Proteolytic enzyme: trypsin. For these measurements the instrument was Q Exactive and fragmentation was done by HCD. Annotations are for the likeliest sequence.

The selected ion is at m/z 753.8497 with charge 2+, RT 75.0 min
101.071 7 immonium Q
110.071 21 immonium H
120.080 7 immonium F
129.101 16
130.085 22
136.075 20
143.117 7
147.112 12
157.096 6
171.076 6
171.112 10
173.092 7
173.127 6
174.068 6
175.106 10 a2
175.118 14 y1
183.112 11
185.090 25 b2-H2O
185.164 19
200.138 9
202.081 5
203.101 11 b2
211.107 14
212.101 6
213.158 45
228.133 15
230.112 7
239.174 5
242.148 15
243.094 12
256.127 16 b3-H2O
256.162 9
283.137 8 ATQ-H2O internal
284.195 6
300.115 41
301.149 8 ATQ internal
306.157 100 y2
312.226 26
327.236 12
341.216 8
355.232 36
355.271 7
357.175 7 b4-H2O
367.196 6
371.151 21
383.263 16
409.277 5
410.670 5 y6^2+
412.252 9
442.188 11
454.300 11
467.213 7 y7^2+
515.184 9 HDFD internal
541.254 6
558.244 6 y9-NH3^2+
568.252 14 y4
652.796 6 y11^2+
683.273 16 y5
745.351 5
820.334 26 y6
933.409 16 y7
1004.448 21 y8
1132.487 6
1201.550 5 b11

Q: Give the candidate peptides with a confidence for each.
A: {"TTATQALHDFDMR": "confident"}

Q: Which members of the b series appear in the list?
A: b2 and b11.